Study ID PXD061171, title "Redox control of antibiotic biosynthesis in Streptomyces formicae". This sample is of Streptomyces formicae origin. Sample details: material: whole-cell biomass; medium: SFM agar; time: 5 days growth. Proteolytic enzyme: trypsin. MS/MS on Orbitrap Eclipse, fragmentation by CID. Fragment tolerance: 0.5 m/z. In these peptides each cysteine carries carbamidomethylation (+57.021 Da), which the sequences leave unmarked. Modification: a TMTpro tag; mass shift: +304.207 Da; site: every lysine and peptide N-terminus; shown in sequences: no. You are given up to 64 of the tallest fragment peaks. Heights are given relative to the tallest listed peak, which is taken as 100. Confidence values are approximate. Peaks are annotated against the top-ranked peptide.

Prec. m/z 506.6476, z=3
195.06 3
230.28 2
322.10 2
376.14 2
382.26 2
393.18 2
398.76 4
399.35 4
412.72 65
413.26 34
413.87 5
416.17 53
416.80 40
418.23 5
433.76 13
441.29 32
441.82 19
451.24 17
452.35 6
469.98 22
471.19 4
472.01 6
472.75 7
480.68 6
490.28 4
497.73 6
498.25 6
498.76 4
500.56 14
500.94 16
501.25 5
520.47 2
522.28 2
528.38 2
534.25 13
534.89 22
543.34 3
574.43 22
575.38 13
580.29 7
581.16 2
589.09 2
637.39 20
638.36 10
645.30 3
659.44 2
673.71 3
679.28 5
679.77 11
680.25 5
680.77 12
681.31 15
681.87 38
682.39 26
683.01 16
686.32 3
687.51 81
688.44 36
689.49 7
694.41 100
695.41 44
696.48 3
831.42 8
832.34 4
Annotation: b5++ at 412.72 | y5++ at 416.17 | b6++ at 441.29 | y1 at 451.24 | y1 isotope at 452.35 | b7++ at 469.98 | y6++ at 472.75 | p-H2O+++ at 500.94 | b8++ at 534.25 | b3 at 574.43 | y2 at 580.29 | y2 isotope at 581.16 | y3 at 637.39 | y3 isotope at 638.36 | b4 at 687.51 | b4 isotope at 688.44 | y4 at 694.41 | y4 isotope at 695.41 | y5 at 831.42 | y5 isotope at 832.34
Putative IDs:
1) AVVIHGGEK, 99%
Mods: only the fixed ones
Molecular formula: C56[13C]14H118N14[15N]4O18
Error: -0.8 ppm
Bond coverage: 6 of 8